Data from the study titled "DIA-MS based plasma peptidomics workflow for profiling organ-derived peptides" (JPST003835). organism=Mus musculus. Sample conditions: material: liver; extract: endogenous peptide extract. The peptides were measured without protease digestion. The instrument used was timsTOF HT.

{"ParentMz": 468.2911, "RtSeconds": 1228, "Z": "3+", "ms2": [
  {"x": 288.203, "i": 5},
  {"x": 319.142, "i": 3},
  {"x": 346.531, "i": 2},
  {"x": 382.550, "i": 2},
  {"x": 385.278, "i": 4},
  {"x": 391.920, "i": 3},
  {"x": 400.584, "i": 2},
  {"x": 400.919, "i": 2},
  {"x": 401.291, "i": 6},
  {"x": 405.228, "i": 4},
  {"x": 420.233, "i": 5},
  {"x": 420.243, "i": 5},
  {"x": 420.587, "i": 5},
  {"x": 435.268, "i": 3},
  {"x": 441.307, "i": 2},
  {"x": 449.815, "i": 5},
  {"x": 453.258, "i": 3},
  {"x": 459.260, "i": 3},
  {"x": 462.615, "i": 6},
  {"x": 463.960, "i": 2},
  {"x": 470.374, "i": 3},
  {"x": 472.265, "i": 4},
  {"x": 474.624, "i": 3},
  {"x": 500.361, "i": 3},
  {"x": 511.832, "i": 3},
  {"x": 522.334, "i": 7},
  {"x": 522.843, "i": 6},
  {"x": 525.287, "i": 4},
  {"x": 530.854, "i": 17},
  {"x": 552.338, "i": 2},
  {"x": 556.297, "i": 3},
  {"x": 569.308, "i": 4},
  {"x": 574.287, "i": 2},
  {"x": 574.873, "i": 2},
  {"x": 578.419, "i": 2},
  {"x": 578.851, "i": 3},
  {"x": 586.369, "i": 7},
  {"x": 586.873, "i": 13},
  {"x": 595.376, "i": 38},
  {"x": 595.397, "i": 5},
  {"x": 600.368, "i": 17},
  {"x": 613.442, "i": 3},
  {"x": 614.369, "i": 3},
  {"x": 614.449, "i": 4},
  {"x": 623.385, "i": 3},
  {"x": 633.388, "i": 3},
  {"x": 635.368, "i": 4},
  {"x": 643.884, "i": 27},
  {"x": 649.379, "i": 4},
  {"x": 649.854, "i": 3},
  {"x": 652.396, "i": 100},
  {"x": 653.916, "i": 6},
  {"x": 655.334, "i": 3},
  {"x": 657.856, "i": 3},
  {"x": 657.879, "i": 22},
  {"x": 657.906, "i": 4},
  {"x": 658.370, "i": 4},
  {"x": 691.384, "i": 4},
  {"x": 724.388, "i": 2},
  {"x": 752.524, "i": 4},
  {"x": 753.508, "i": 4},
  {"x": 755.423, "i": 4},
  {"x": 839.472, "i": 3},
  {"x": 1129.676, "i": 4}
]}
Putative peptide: VNEYKRIVLLR (very strong, 99%)
Chemical formula: C64H111N19O16
Calculated monoisotopic mass: 1401.8456 Da
Precursor mass error: +4.2 ppm
Matched intensity: 55%
Bond coverage: 8 of 10
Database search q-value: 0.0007
Measured neutral mass: 1401.851 Da
Order not shown by the fragments: Y4-K5, L10-R11
Annotated peaks: 288.20 is y2 +LR, 401.29 is y3 +L, 500.36 is y4 +V, 613.44 is y5 +I, 385.28 is y6++ +R, 530.85 is y8++ +YK, 595.38 is y9++ +E, 652.40 is y10++ +N, 435.27 is y10+++, 752.52 is y6-NH3, 522.33 is y8-NH3++, 586.37 is y9-H2O++, 586.87 is y9-NH3++, 643.88 is y10-NH3++, 462.62 is parent-NH3+++